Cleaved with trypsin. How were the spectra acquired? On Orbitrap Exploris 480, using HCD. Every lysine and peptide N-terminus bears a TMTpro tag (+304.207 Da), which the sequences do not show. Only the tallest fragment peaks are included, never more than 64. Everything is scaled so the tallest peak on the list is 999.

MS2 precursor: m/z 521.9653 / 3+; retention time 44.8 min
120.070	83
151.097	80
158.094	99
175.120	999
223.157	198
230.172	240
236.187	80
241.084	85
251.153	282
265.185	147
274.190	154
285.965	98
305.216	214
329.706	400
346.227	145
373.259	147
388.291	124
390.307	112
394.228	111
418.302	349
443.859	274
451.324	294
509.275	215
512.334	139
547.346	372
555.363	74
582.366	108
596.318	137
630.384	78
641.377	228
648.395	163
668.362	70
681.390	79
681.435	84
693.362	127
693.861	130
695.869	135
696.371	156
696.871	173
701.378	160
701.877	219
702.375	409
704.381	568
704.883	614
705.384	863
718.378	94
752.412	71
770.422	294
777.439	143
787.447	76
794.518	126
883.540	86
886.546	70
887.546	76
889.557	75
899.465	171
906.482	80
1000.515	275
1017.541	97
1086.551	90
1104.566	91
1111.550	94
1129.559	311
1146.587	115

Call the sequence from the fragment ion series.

Precursor neutral mass is 1562.874 Da (m/z 521.9653, charge state 3+).

y ions in order from the C-terminus, measured from water plus a proton (19.018):
y1 175.120: +156.102 = R
y2 274.190: +99.070 = V
y3 373.259: +99.069 = V
y? 787.447: +414.188 = residues left unassigned
y? 1017.541: +230.094 = a gap consistent with E + T, or M + V
y? 1146.587: +129.046 = E
The last y ion falls 417.29 short of MH+, which corresponds to L/I with the terminal +304.21

b ions in order from the N-terminus, measured from a proton (1.007):
b1 418.302: +417.295 = L/I with the terminal +304.21
b2 547.346: +129.044 = E
b3 648.395: +101.049 = T
b4 777.439: +129.044 = E
b5 906.482: +129.043 = E

The complement of y 373.259 lies 285.15 from b 906.482: a gap consistent with E + R, or V + W

These steps get as far as LETEE<285.15>VVR, leaving the gaps open. I and L are not distinguished.

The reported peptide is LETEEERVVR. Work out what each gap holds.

ER weighs 285.144, for the gap of 285.15.
Its calculated mass is 1562.859 Da, and the precursor gives 1562.874.

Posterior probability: 99%
Interpreted peaks:
158.09 y1-NH3
175.12 y1
265.19 y4^2+
274.19 y2
305.22 tag ion
329.71 y5^2+
373.26 y3
390.31 a1
394.23 y6^2+
418.30 b1
509.28 y8^2+
512.33 y4-NH3
547.35 b2
596.32 b7^2+
630.38 b3-H2O
641.38 y5-NH3
648.40 b3
770.42 y6-NH3
777.44 b4
787.45 y6
899.47 y7-NH3
906.48 b5
1000.52 y8-NH3
1017.54 y8
1129.56 y9-NH3
1146.59 y9